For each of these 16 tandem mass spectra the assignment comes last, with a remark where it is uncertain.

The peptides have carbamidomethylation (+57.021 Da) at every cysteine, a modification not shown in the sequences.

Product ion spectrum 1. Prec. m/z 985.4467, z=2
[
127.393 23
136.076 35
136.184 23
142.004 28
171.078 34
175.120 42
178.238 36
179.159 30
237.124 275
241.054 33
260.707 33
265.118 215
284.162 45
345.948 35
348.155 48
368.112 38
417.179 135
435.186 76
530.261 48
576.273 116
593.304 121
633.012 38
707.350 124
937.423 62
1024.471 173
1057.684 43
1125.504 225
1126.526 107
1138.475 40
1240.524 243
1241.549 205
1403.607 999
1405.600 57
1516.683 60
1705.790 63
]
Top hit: TYTSIYDTSTENPYASR picked at isotope +1, firm, 99%
Calculated mass: 1967.8749 Da
Explained intensity: 72%
Neutral mass: 1968.879 Da (M+1 peak)
Stretches of unproven order: T1-Y2, T3-S4, T10-E11, P13-S16
Assigned peaks:
175.120: y1
593.304: y5
707.350: y6
937.423: y8
1024.471: y9
1125.504: y10
1240.524: y11
1403.607: y12
1516.683: y13
265.118: b2
576.273: y5-NH3
348.155: b3-H2O
435.186: b4-H2O
237.124: a2
136.076: immonium Y

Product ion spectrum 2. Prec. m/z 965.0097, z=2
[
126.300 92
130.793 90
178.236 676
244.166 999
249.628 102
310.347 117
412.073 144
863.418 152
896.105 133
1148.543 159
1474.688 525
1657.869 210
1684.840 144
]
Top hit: RQTTTTSSPTSPTQPIPK picked at isotope +1, tentative, 60%
Neutral mass: 1928.005 Da (M+1 peak)
Assigned peaks:
244.166: y2
863.418: b8
1148.543: b11
1474.688: b14
1684.840: b16

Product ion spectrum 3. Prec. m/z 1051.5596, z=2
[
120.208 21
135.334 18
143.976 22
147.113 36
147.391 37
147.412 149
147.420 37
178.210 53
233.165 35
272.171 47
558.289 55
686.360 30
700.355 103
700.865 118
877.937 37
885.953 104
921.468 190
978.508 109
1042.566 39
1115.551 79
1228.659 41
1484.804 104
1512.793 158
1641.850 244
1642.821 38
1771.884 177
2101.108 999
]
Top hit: FITARPEYHLGNIEEALK picked at isotope +1, firm, 99%
Calculated mass: 2100.1004 Da
Explained intensity: 75%
Neutral mass: 2101.105 Da (M+1 peak)
Stretches of unproven order: F1-Y8, G11-N12
Assigned peaks:
147.113: y1
978.508: b8
1115.551: b9
558.289: b9++
1228.659: b10
700.355: b12++
1512.793: b13
1641.850: b14
885.953: b15++
921.468: b16++
233.165: a2
1484.804: a13
1042.566: prec-NH3++
2101.108: prec

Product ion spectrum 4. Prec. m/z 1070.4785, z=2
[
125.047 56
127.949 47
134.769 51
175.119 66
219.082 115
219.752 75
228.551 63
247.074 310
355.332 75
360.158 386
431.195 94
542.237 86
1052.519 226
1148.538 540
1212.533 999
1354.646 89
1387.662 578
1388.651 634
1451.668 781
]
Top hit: DMLAEQPAAPSYGSAAQM[+15.9949]ER picked at isotope +1, fair, 80%; alternatively DMLAEQPAAP[+15.9949]SYGSAAQMER picked at isotope +1, speculative, 5%
Neutral mass: 2138.942 Da (M+1 peak)
Assigned peaks (best match):
175.119: y1
1212.533: y11
1451.668: y14
247.074: b2
360.158: b3
431.195: b4
1148.538: y11-CH4SO
1387.662: y14-CH4SO
219.082: a2

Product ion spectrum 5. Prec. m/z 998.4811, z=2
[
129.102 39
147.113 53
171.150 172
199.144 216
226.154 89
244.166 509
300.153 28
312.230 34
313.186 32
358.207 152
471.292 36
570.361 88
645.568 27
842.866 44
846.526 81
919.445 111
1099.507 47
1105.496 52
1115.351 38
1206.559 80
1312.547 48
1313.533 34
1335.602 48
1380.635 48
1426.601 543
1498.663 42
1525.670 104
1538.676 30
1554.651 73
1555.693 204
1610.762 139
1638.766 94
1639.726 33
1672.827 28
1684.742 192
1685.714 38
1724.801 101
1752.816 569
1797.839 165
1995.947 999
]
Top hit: VVIEGYETGEPDDVLNPK and a sodium ion in place of a proton (+21.982 Da), position not fixed by the fragments, good, 90%
Neutral mass: 1994.948 Da
Assigned peaks:
147.113: y1
244.166: y2
358.207: y3
471.292: y4
570.361: y5
919.445: y8
1105.496: y10
1206.559: y11
1335.602: y12
1498.663: y13
1555.693: y14
1684.742: y15
842.866: y15++
1797.839: y16
199.144: b2
312.230: b3
1426.601: b13
1525.670: b14
1638.766: b15
1752.816: b16
129.102: y1-H2O
226.154: y2-H2O
1538.676: y14-NH3
171.150: a2
1610.762: a15
1724.801: a16
1995.947: prec
300.153: internal-IEG

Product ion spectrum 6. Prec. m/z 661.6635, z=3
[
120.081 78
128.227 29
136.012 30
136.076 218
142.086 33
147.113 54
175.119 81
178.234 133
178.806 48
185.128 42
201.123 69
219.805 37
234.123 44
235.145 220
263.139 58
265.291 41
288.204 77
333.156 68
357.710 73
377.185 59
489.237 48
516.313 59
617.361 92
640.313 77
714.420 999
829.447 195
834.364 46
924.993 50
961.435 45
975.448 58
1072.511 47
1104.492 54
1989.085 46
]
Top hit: YVNFALSNNEDPTVEIR picked at isotope +2, firm, 99%
Calculated mass: 1979.9589 Da
Explained intensity: 74%
Neutral mass: 1981.969 Da (M+2 peak)
Stretches of unproven order: Y1-V2, F4-N8, N9-E10, V14-E15
Assigned peaks:
175.119: y1
288.204: y2
516.313: y4
617.361: y5
714.420: y6
357.710: y6++
829.447: y7
1072.511: y9
263.139: b2
377.185: b3
235.145: a2
185.128: internal-AL
201.123: internal-LS
333.156: internal-NFA
120.081: immonium F
136.076: immonium Y

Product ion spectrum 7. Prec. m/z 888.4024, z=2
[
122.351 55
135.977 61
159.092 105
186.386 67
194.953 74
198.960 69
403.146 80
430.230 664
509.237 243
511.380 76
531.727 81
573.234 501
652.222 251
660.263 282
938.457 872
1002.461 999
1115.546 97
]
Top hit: DTGEWALPGGM[+15.9949]VDPGEK picked at isotope +1, tentative, 45%; alternatively DTGEWALP[+15.9949]GGMVDPGEK picked at isotope +1, tentative, 45%
Neutral mass: 1774.790 Da (M+1 peak)
Assigned peaks (best match):
430.230: y4
1002.461: y10
1115.546: y11
403.146: b4
660.263: b6
938.457: y10-CH4SO
573.234: internal-PGGM[+15.9949]VD
159.092: immonium W

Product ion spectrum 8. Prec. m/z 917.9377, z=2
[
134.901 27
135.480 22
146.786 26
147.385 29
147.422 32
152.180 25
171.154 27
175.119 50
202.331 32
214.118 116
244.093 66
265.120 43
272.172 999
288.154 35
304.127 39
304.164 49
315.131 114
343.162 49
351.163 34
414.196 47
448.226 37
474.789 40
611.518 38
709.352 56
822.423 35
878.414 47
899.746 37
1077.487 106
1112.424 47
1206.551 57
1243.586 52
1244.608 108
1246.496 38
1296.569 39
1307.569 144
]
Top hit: VNEALTEAQSLM[+15.9949]SGDPR picked at isotope +1, firm, 99%
Calculated mass: 1832.8574 Da
Explained intensity: 67%
Neutral mass: 1833.861 Da (M+1 peak)
Stretches of unproven order: V1-N2, A8-Q9, S10-D15
Assigned peaks:
175.119: y1
272.172: y2
878.414: y8
1077.487: y10
1206.551: y11
1307.569: y12
214.118: b2
343.162: b3
414.196: b4
1243.586: y12-CH4SO
244.093: internal-NE
315.131: internal-NEA

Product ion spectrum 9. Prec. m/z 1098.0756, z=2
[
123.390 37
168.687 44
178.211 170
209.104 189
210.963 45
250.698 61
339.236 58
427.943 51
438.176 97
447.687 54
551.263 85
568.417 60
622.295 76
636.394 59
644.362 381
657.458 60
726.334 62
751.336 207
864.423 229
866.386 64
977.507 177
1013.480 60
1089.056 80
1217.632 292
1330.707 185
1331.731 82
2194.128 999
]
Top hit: HANDLAEIITAESGKPLSEAK picked at isotope +1, good, 90%
Calculated mass: 2193.1277 Da
Explained intensity: 76%
Neutral mass: 2194.137 Da (M+1 peak)
Stretches of unproven order: H1-A2, N3-D4, T10-K15, P16-K21
Assigned peaks:
644.362: y6
1217.632: y12
1330.707: y13
209.104: b2
438.176: b4
551.263: b5
622.295: b6
751.336: b7
864.423: b8
977.507: b9
1089.056: prec-NH3++
2194.128: prec

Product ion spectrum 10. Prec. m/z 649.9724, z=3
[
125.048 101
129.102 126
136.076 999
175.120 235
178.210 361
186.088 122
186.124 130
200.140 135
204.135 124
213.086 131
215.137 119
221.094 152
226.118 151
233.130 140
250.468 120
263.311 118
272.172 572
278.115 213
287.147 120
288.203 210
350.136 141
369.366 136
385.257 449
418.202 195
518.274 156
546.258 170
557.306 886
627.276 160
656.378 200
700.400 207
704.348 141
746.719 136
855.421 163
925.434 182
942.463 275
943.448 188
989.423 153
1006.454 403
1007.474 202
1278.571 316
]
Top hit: YGETIYNVSNTM[+15.9949]GDIPR picked at isotope +2, firm, 99%
Calculated mass: 1944.8887 Da
Explained intensity: 46%
Neutral mass: 1946.895 Da (M+2 peak)
Stretches of unproven order: Y1-G2, T4-T11, G13-D14
Assigned peaks:
175.120: y1
272.172: y2
385.257: y3
557.306: y5
704.348: y6
221.094: b2
350.136: b3
942.463: y9-CH4SO
546.258: b5-H2O
278.115: internal-YN
136.076: immonium Y

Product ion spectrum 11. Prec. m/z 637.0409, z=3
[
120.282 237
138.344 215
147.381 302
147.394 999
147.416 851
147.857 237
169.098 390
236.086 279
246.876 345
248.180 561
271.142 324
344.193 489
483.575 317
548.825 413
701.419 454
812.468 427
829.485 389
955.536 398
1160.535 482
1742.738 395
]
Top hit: ETEIILLPAVQAGLEALK picked at isotope +1, tentative, 60%
Neutral mass: 1908.101 Da (M+1 peak)
Assigned peaks:
701.419: y7
829.485: y8
548.825: y11++
812.468: b7

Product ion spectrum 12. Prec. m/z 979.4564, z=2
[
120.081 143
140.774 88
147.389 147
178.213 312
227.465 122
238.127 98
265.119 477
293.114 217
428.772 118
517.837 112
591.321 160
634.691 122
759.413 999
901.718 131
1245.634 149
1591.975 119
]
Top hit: EYFNSAGSLNDPALEMAK picked at isotope +1, tentative, 60%
Neutral mass: 1956.898 Da (M+1 peak)
Assigned peaks:
591.321: y5
759.413: y7
1245.634: y12
293.114: b2
265.119: a2
120.081: immonium F

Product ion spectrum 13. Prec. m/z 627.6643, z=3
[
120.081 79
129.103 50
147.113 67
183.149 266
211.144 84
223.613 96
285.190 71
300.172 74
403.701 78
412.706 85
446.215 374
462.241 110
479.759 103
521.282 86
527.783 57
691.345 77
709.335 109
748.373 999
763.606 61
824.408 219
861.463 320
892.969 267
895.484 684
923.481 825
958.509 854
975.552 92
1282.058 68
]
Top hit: PWERPASVPIGQVW[+15.9949]SR, speculative, 35%
Neutral mass: 1879.971 Da
Assigned peaks:
691.345: y5
748.373: y6
861.463: y7
958.509: y8
479.759: y8++
824.408: b7
412.706: b7++
923.481: b8
462.241: b8++
446.215: y3-H2O
223.613: y3-H2O++
403.701: b7-H2O++
895.484: a8
183.149: internal-PI-CO
211.144: internal-PI

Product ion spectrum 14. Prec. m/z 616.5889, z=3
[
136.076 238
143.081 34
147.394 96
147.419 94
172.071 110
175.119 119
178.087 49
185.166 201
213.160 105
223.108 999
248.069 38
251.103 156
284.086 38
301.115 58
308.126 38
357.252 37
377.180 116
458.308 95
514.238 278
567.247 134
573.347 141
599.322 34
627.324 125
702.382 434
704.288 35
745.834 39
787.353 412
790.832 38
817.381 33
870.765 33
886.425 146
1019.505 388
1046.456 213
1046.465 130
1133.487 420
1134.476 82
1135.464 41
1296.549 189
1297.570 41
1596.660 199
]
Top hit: SYGNEYSCVCLHSDR picked at isotope +1, firm, 99%
Calculated mass: 1845.7410 Da
Explained intensity: 65%
Neutral mass: 1846.745 Da (M+1 peak)
Stretches of unproven order: S1-Y2, N4-E5, S13-D14
Assigned peaks:
175.119: y1
377.180: y3
514.238: y4
627.324: y5
787.353: y6
886.425: y7
1046.456: y8
1133.487: y9
567.247: y9++
1296.549: y10
1596.660: y13
251.103: b2
308.126: b3
704.288: y11-H2O++
223.108: a2
172.071: internal-GN
248.069: internal-SC
301.115: internal-GNE
136.076: immonium Y

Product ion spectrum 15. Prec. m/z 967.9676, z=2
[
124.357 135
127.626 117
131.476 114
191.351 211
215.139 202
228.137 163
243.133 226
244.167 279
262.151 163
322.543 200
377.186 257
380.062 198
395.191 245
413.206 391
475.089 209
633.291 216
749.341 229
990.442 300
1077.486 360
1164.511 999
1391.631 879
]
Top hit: ELTSINLSSN[+0.9840]EIEEMPK, good, 85%
Calculated mass: 1933.9190 Da
Explained intensity: 63%
Neutral mass: 1933.921 Da
Stretches of unproven order: E1-L2, T3-I5, N6-L7, N10-I12, E13-M15, P16-K17
Assigned peaks:
244.167: y2
633.291: y5
990.442: y8
1077.486: y9
1164.511: y10
1391.631: y12
243.133: b2
413.206: b4-H2O
215.139: a2

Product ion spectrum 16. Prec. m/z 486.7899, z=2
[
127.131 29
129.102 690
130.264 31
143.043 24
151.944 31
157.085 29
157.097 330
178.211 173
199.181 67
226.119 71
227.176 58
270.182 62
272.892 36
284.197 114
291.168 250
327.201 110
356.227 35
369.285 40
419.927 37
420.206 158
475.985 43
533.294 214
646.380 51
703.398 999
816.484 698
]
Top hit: [+43.0058]-ILGLIESGK, good, 85%
Calculated mass: 971.5651 Da
Explained intensity: 87%
Neutral mass: 971.565 Da
Stretches of unproven order: S7-K9
Assigned peaks:
291.168: y3
420.206: y4
533.294: y5
646.380: y6
703.398: y7
816.484: y8
157.097: b1
270.182: b2
327.201: b3
129.102: a1
199.181: internal-LI-CO
227.176: internal-LI
284.197: internal-LGL

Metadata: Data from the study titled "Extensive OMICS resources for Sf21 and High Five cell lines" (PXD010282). The study covers Spodoptera frugiperda and Trichoplusia ni. Proteins were proteolysed with trypsin. Peaks come from MaxQuant's processed lists, in which most multiply charged fragments are given as 1+.